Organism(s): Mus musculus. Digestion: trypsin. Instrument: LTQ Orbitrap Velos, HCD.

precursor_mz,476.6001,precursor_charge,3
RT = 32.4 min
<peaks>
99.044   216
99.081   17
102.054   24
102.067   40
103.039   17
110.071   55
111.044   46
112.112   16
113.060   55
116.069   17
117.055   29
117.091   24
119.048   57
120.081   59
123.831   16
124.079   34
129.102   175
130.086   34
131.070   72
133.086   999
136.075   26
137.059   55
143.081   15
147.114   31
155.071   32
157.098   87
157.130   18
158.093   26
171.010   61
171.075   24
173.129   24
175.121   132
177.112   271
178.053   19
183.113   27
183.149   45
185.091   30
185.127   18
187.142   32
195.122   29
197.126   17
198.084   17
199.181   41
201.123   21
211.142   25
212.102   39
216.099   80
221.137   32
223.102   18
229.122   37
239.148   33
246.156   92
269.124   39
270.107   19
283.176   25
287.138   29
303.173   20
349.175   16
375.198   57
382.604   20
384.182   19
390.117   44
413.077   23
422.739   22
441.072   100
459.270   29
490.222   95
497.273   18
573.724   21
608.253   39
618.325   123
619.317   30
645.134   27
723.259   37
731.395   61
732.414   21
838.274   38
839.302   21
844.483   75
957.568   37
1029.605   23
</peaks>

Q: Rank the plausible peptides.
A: SPNTAILIKDEAR
ID confidence: 99%
Other possibilities: none close

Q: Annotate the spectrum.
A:
* 102.05 = imm. E
* 157.10 = a2
* 158.09 = y1-NH3
* 175.12 = y1
* 185.09 = b2
* 246.16 = y2
* 375.20 = y3
* 490.22 = y4
* 618.33 = y5
* 731.40 = y6
* 844.48 = y7
* 957.57 = y8

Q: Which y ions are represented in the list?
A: y1, y2, y3, y4, y5, y6, y7 and y8.